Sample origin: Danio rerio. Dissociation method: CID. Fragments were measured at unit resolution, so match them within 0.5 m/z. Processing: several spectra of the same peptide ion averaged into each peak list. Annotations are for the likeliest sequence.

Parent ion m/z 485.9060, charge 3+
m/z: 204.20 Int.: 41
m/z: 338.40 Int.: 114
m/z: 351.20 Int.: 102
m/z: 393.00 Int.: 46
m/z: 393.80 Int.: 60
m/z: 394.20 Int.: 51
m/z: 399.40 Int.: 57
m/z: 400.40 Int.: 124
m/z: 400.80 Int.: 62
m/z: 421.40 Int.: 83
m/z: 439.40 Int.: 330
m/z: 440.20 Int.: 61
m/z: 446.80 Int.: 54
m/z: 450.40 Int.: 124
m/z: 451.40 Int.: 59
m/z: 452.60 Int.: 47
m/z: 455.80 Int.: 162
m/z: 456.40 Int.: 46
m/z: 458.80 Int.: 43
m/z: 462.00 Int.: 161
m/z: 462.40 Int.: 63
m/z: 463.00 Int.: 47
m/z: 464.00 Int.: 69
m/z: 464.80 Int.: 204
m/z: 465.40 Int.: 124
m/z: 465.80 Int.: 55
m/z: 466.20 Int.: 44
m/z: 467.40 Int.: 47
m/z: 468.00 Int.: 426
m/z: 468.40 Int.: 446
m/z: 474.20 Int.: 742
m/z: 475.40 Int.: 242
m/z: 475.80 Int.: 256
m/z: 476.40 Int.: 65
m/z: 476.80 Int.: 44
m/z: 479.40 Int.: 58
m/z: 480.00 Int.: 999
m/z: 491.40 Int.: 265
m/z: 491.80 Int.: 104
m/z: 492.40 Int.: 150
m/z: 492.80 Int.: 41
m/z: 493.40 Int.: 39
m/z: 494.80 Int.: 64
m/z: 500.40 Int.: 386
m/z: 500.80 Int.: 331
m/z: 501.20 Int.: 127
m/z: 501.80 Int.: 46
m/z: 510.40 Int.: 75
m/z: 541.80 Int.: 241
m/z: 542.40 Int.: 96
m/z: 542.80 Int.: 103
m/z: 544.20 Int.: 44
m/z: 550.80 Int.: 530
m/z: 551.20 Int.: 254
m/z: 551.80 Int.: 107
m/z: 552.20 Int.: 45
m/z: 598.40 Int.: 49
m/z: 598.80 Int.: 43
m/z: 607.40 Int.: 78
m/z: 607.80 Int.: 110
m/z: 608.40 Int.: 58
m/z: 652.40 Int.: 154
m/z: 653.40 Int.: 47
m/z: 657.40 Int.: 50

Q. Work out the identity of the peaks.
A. 480.00: prec-H2O+++; 550.80: y10++; 500.40: y9++; 464.80: y8++; 652.40: y6; 450.40: y4; 400.40: y7++; 351.20: y3; 657.40: b6; 653.40: y6 M+1; 204.20: y2

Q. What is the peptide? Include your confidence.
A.
1) ELLTAEM(ox)SDVFGK (prob. 99%)

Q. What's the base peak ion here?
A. m/z: 480.00 | Ion: prec-H2O+++ | Description: the whole peptide after loss of water

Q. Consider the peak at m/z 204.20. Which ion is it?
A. The ion y2 accounts for m/z 204.20: the last 2 residues (GK), charge 1+.

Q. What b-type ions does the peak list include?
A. b6.

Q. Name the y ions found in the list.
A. y2, y3, y4, y6, y7, y8, y9 and y10.